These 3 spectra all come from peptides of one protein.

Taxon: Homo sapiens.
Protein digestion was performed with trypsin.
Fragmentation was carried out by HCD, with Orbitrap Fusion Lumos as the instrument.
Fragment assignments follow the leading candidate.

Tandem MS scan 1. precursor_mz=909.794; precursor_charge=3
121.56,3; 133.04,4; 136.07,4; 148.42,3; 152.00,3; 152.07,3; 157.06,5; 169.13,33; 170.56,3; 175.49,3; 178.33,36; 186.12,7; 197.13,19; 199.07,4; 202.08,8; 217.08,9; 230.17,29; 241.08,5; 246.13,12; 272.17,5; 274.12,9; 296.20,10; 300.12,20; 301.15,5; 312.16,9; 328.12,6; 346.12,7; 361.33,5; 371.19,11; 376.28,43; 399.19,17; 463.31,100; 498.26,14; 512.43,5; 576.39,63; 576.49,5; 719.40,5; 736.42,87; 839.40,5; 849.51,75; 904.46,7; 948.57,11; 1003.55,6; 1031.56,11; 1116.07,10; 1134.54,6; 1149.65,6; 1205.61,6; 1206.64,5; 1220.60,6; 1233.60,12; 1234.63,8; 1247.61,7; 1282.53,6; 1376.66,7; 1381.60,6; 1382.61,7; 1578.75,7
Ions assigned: 376.28 (y1) | 463.31 (y2) | 576.39 (y3) | 736.42 (y4) | 849.51 (y5) | 948.57 (y6) | 1149.65 (y8) | 300.12 (b3) | 399.19 (b4) | 498.26 (b5) | 904.46 (b8) | 1134.54 (b10) | 719.40 (y4-NH3) | 371.19 (a4) | 169.13 (internal PV-CO) | 197.13 (internal PV) | 199.07 (internal SE-H2O) | 202.08 (internal SN) | 217.08 (internal SE) | 246.13 (internal LC[Carbamidomethyl]-CO) | 274.12 (internal LC[Carbamidomethyl]) | 296.20 (internal PVV) | 301.15 (internal SNV) | 312.16 (internal DPV) | 346.12 (internal SEE) | 133.04 (Imm-C(cam)) | 136.07 (Imm-Y) | 230.17 (whole tag)
Ranked matches:
1. SDPVVSYRETVSEESNVLC[Carbamidomethyl]LSK[TMT6plex] (0.99)

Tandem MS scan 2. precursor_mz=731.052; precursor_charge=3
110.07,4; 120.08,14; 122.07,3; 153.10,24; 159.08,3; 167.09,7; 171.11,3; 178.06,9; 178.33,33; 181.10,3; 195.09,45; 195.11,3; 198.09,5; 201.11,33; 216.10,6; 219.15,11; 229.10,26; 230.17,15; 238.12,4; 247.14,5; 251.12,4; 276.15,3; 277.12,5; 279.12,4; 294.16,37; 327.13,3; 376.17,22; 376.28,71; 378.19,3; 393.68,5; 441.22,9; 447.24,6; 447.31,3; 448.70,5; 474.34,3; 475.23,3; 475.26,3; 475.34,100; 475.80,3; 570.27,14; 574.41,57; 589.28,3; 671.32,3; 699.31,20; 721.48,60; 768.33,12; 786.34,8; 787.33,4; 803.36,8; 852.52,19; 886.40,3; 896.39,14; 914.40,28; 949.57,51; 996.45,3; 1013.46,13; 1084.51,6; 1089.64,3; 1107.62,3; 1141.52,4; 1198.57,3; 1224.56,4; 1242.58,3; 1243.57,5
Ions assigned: 376.28 (y1) | 475.34 (y2) | 574.41 (y3) | 721.48 (y4) | 852.52 (y5) | 949.57 (y6) | 195.09 (b2) | 294.16 (b3) | 441.22 (b4) | 570.27 (b5) | 699.31 (b6) | 786.34 (b7) | 393.68 (b7++) | 914.40 (b8) | 1013.46 (b9) | 1084.51 (b10) | 1141.52 (b11) | 1242.58 (b12) | 1089.64 (y8-H2O) | 276.15 (b3-H2O) | 768.33 (b7-H2O) | 896.39 (b8-H2O) | 448.70 (b8-H2O++) | 996.45 (b9-NH3) | 1224.56 (b12-H2O) | 167.09 (a2) | 671.32 (a6) | 886.40 (a8) | 159.08 (internal GT) | 171.11 (internal VA) | 198.09 (internal SQ-H2O) | 201.11 (internal PM-CO) | 216.10 (internal SQ) | 219.15 (internal VF-CO) | 229.10 (internal PM) | 247.14 (internal VF) | 251.12 (internal MF-CO) | 277.12 (internal FE) | 279.12 (internal MF) | 376.17 (internal PMF) | 378.19 (internal MFV) | 475.23 (internal PMFV) | 110.07 (Imm-H) | 120.08 (Imm-F) | 230.17 (whole tag)
Ranked matches:
1. GHVFEESQVAGTPMFVVK[TMT6plex] (0.99)

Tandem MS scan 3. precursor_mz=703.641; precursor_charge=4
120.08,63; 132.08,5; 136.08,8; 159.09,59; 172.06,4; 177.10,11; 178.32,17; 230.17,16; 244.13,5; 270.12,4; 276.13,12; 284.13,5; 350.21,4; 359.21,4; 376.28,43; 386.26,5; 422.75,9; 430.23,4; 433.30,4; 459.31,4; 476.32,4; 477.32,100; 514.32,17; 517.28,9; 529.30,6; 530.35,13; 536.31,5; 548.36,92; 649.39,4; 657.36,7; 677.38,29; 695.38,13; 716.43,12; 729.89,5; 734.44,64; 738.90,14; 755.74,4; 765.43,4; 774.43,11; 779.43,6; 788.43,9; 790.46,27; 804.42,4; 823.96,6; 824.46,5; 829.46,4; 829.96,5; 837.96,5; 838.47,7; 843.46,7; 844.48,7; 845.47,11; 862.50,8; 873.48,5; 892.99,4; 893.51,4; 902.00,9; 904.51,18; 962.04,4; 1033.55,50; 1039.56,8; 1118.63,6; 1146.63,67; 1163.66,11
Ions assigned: 376.28 (y1) | 477.32 (y2) | 548.36 (y3) | 734.44 (y4) | 862.50 (y5) | 695.38 (b10++) | 738.90 (b11++) | 788.43 (b12++) | 837.96 (b13++) | 873.48 (b14++) | 902.00 (b15++) | 1039.56 (b17++) | 459.31 (y2-H2O) | 530.35 (y3-H2O) | 716.43 (y4-H2O) | 359.21 (y4-NH3++) | 845.47 (y5-NH3) | 422.75 (y5-H2O++) | 729.89 (b11-H2O++) | 779.43 (b12-H2O++) | 829.46 (b13-NH3++) | 892.99 (b15-H2O++) | 276.13 (internal FQ) | 120.08 (Imm-F) | 136.08 (Imm-Y) | 159.09 (Imm-W) | 230.17 (whole tag) | 829.96 (b13-NH3++ isotope) | 838.47 (b13++ isotope)
Ranked matches:
1. GVQYLNEIK[TMT6plex]DSVVAGFQWATK[TMT6plex] (0.99)

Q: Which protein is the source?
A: Elongation factor 2 (EEF2, P13639).

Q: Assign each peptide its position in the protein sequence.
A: SDPVVSYRETVSEESNVLCLSK (573-594), GVQYLNEIKDSVVAGFQWATK (668-688), GHVFEESQVAGTPMFVVK (768-785).

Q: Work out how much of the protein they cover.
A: The peptides include 61 of the 858 residues of the protein (7%).